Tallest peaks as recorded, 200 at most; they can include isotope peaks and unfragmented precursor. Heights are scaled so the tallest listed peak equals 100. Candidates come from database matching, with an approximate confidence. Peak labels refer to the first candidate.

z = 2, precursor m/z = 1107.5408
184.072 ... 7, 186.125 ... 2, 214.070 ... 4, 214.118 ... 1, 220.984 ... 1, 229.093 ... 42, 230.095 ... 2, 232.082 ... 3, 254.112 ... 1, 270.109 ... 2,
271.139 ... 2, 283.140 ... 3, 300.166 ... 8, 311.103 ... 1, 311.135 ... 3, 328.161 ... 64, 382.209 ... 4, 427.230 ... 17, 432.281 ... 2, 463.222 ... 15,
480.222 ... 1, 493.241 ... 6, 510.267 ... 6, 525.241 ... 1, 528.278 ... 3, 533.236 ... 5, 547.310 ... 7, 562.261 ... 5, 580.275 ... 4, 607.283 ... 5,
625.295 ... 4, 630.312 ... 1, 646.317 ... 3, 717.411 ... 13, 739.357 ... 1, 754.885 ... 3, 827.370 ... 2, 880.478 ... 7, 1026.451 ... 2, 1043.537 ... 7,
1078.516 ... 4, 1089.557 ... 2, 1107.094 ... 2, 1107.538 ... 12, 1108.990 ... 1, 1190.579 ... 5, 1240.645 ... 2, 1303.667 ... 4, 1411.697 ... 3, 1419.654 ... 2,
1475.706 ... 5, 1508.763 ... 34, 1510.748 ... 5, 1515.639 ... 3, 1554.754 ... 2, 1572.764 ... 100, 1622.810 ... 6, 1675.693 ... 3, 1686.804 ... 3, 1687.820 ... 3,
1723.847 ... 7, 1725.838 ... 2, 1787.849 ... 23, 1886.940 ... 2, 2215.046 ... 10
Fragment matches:
* 432.281 = y4
* 547.310 = y5
* 717.411 = y7
* 880.478 = y8
* 1043.537 = y9
* 1190.579 = y10
* 1303.667 = y11
* 1475.706 = y13
* 1572.764 = y14
* 1686.804 = y15
* 1787.849 = y16
* 1886.940 = y17
* 229.093 = b2
* 328.161 = b3
* 427.230 = b4
* 528.278 = b5
* 1508.763 = y14-CH4SO
* 1554.754 = y14-H2O
* 1622.810 = y15-CH4SO
* 1723.847 = y16-CH4SO
* 311.135 = b3-NH3
* 510.267 = b5-H2O
* 625.295 = b6-NH3
* 300.166 = a3
* 1107.538 = parent^2+
* 186.125 = NV-CO internal
* 214.118 = NV internal
* 270.109 = PGD internal
* 311.103 = M[+15.9949]Y internal
* 230.095 = b2 M+1
* 1687.820 = y15 M+1
Top candidate: [+57.0215]-GNVVTNPGDLM[+15.9949]YYGIDATIK - 0.70
Precursor neutral mass: 2213.067 Da

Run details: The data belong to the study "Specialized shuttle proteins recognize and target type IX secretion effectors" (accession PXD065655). This one is from Flavobacterium johnsoniae. The sample: strain: CJ1827 (streptomycin-resistant derivative of ATCC 17061); material: cell lysate; medium: Casitone Yeast Extract (CYE); extract: anti-GFP co-immunoprecipitation after DSSO cross-linking. Proteins were digested with trypsin. The experiment used Q Exactive Plus as its mass spectrometer. Fragments with a clear isotope pattern were recalculated as singly charged ions.